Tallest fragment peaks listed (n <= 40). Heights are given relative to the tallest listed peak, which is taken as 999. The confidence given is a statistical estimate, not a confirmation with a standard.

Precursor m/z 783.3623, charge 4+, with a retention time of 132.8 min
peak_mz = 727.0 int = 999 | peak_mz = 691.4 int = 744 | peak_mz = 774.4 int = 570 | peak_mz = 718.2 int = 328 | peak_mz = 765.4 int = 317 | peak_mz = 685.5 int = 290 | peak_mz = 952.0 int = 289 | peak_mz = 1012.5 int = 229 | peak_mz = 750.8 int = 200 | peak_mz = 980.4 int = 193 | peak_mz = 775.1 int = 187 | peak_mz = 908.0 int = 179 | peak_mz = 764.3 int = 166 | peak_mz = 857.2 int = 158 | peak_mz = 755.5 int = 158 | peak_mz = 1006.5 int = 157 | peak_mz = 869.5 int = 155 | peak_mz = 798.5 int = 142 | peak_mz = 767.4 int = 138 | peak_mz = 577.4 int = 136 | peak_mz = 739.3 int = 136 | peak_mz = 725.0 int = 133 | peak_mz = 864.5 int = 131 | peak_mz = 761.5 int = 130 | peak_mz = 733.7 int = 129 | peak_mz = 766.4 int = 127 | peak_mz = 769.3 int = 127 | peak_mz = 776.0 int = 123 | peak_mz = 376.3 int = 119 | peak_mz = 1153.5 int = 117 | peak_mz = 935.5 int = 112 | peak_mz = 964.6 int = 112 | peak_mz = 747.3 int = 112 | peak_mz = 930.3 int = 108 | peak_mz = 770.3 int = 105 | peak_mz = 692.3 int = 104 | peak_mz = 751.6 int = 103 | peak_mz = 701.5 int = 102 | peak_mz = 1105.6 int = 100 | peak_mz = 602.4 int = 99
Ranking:
* [TMT6plex]-EAQNTC[Nethylmaleimide]AMLTTFNEVDMSNIQEMR | toss-up, 60%
Identified fragments:
y12^2	733.7
y15^2	908.0
y16^2	964.6

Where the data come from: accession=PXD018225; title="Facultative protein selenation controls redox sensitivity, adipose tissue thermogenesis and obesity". Source species: Mus musculus. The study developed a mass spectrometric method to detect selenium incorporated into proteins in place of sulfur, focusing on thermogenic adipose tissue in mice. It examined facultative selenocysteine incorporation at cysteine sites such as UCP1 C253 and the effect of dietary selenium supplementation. Peptides were produced with trypsin as the protease. The instrument was LTQ Orbitrap Velos, and the fragmentation method was CID. Fragment masses are of low resolution, good to about 0.5 m/z.